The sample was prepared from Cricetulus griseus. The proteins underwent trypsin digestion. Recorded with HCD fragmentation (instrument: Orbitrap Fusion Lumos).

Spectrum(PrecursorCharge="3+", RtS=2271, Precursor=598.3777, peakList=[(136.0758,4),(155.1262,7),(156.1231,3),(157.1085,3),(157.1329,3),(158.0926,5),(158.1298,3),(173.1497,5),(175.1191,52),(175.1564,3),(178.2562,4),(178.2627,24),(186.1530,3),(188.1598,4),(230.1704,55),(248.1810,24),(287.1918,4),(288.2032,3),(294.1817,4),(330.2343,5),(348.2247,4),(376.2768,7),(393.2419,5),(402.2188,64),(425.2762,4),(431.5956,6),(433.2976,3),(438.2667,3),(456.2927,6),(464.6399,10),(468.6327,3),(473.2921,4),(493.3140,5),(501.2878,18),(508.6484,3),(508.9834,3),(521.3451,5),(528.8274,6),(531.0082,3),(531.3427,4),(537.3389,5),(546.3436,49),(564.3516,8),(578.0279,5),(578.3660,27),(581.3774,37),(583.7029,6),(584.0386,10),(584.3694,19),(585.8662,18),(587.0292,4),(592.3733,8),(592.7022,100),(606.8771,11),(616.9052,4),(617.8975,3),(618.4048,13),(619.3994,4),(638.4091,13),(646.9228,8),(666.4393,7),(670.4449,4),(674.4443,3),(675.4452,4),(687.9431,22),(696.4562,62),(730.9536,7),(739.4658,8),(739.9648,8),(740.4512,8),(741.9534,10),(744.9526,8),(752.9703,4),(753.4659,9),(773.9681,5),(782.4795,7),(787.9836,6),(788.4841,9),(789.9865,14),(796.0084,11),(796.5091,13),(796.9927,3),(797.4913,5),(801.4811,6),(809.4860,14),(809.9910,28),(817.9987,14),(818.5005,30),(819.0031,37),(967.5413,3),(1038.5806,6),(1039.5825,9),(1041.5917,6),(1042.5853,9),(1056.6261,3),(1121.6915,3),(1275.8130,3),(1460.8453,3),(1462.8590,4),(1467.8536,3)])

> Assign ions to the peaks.
175.1191 = y1 +R; 288.2032 = y2 +L; 581.3774 = y5 +PPV; 646.9228 = y9++; 696.4562 = y10++ +V; 464.6399 = y10+++; 287.1918 = b1 +[+229.1629]-G; 402.2188 = b2 +D; 501.2878 = b3 +V; 528.8274 = b6++ +PTK[+229.1629]; 606.8771 = b7++ +R; 753.4659 = b10++ +PPV; 157.1085 = y1-H2O; 158.0926 = y1-NH3; 564.3516 = y5-NH3; 1275.8130 = y9-NH3; 638.4091 = y9-NH3++; 687.9431 = y10-NH3++; 744.9526 = b10-NH3++; 473.2921 = a3; 592.3733 = parent-H2O+++; 592.7022 = parent-NH3+++; 294.1817 = int. PPV; 230.1704 = whole tag

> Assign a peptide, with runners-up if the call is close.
{"[+229.1629]-GDVPTK[+229.1629]RPPVLR": "very high"}